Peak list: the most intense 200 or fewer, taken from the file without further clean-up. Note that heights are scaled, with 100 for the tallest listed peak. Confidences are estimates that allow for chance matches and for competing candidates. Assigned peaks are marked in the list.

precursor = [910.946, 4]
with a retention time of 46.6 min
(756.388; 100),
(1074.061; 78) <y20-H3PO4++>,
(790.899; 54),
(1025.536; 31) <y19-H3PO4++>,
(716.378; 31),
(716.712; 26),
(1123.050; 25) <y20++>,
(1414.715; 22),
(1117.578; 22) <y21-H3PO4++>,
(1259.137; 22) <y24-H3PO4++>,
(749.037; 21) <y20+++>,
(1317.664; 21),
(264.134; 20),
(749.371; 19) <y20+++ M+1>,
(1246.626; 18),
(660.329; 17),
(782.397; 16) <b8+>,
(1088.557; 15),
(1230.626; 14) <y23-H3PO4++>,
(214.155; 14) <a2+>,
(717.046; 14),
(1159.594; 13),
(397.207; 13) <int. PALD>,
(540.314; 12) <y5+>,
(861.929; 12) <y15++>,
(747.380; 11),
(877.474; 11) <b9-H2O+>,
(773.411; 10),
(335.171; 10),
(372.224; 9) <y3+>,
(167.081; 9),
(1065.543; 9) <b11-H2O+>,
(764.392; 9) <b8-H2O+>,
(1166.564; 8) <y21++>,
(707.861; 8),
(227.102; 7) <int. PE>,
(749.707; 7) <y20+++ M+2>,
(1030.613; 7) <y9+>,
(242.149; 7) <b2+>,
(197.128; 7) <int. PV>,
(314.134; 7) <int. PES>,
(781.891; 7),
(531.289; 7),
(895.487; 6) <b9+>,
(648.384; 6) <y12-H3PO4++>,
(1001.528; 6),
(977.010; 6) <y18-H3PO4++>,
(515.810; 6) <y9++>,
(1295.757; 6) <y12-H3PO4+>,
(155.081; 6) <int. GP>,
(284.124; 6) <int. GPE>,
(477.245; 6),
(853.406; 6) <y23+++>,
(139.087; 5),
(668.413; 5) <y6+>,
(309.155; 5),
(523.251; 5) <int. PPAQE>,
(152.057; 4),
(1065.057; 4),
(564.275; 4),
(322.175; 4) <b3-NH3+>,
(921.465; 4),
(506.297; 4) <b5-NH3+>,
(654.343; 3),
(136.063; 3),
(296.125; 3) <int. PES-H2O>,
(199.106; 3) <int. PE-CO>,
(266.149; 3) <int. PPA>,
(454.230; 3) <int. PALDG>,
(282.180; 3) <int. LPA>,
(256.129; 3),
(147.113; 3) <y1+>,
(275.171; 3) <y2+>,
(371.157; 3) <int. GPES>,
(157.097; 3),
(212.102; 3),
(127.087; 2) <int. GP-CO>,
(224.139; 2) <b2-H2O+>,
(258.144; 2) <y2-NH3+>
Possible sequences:
* QLPALDGSLMGPESPPAQEEEAPVS[Phospho]PHKKPAPQK: 99%
Modified residues: phosphorylation on S25
Elemental formula: C156H251N42O54PS
Calculated monoisotopic mass: 3639.7644 Da
Explained intensity: 51%
Source protein: Protein KRI1 homolog (KRI1, Q8N9T8)
Position in protein: 615-648
Taxon: Homo sapiens
Neutral mass: 3639.755 Da
Order not shown by the fragments: Q1-L2, P3-S8, M10-G11, P12-E13, P15-E19, E20-S25, P26-K28, P30-A31

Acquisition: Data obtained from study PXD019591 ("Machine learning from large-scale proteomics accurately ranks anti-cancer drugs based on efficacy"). The sample was obtained from Homo sapiens. Proteolytic enzyme: trypsin. Tandem mass spectra were obtained on Q Exactive Plus.